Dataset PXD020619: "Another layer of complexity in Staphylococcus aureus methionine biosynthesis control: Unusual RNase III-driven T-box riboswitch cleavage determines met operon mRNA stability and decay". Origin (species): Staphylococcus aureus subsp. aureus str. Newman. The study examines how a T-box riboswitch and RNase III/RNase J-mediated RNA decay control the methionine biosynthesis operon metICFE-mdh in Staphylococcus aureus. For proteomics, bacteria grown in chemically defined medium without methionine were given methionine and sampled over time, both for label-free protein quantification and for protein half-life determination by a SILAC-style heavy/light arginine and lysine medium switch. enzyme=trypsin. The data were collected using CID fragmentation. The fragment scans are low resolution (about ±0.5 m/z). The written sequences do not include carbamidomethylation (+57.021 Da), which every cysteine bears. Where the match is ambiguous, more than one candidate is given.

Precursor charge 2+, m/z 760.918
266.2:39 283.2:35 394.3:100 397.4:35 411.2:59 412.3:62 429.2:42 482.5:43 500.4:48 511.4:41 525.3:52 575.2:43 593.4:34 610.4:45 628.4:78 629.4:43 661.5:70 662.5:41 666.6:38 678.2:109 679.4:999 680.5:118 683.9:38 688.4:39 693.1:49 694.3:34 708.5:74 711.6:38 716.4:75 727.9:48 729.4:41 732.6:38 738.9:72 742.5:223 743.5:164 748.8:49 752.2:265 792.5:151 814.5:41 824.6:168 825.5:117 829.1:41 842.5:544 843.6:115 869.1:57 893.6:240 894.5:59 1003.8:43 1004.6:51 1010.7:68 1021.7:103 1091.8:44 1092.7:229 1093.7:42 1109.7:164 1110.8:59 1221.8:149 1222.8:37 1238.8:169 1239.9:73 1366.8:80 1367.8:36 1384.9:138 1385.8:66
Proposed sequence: K(+8.01)YEAQTIPAVEQK(+8.01) [0.99]
Mods: a heavy SILAC label on K1 and a heavy SILAC label on K13 | Formula: C55[13C]12H109N13[15N]4O22 | Intensity explained: 72% | Protein: Putative NAD(P)H nitroreductase SAV2523 (SAV2523, Q99RB2) | Protein positions: 107-119 | Precursor neutral mass: 1519.821 Da | Residues whose order the peaks leave open: P8-A9, Q12-K13
Matched peaks: 266.2: y2-NH3+ | 394.3: y3-H2O+ | 411.2: b3-H2O+ | 429.2: b3+ | 500.4: b4+ | 610.4: b5-H2O+ | 628.4: b5+ | 661.5: y6-H2O+ | 679.4: y6+ | 680.5: y6+ 13C | 693.1: y12++ | 711.6: b6-H2O+ | 729.4: b6+ | 752.2: precursor-H2O++ | 792.5: y7+ | 814.5: a7+ | 824.6: b7-H2O+ | 842.5: b7+ | 843.6: b7+ 13C | 893.6: y8+ | 894.5: y8+ 13C | 1004.6: y9-NH3+ | 1010.7: b9+ | 1021.7: y9+ | 1091.8: b10-H2O+ | 1092.7: y10+ | 1093.7: y10+ 13C | 1109.7: b10+ | 1110.8: b10+ 13C | 1221.8: y11+ | 1222.8: y11+ 13C | 1238.8: b11+ | 1239.9: b11+ 13C | 1384.9: y12+ | 1385.8: y12+ 13C